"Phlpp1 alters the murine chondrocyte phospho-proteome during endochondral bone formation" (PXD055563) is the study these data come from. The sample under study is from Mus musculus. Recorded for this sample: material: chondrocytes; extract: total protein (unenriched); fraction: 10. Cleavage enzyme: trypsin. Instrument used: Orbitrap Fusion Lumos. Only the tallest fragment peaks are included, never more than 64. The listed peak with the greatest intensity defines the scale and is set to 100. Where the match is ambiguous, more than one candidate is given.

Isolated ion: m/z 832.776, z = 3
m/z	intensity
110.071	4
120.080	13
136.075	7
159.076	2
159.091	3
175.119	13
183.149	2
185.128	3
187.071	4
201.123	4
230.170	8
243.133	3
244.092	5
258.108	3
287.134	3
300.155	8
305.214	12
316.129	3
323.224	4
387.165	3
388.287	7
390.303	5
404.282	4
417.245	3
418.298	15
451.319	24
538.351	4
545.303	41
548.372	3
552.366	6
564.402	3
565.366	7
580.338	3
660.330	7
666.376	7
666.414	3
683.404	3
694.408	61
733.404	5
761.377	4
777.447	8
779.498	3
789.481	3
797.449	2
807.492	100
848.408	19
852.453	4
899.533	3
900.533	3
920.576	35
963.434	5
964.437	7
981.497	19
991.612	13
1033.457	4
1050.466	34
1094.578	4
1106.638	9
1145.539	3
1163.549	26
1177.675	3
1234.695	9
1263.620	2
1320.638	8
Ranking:
1. [+304.2071]-IFELLADAGVISDSTN[+0.9840]GALER, 99%
Chemical formula: C103[13C]7H179N25[15N]2O38
Monoisotopic mass: 2495.3080 Da
Share of listed intensity explained: 74%
Bonds covered: 18 of 20
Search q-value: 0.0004
Protein match: Protein furry homolog (Fry, E9Q8I9)
Location: 1036-1056
Organism: Mus musculus
Measured neutral mass: 2495.306 Da
Assigned peaks: [(175.12, "y1"), (417.25, "y3"), (545.30, "y5"), (660.33, "y6"), (761.38, "y7"), (848.41, "y8"), (963.43, "y9"), (1050.47, "y10"), (1163.55, "y11"), (418.30, "b1"), (565.37, "b2"), (694.41, "b3"), (807.49, "b4"), (920.58, "b5"), (991.61, "b6"), (1106.64, "b7"), (1177.68, "b8"), (1234.70, "b9"), (287.13, "y2-NH3"), (1145.54, "y11-H2O"), (789.48, "b4-H2O"), (390.30, "a1"), (666.41, "a3"), (779.50, "a4"), (159.08, "internal-AD-CO"), (185.13, "internal-LA"), (187.07, "internal-AD"), (201.12, "internal-IS"), (243.13, "internal-EL"), (244.09, "internal-DAG"), (258.11, "internal-ADA"), (300.16, "internal-LAD"), (120.08, "Imm-F"), (305.21, "cleaved tag")]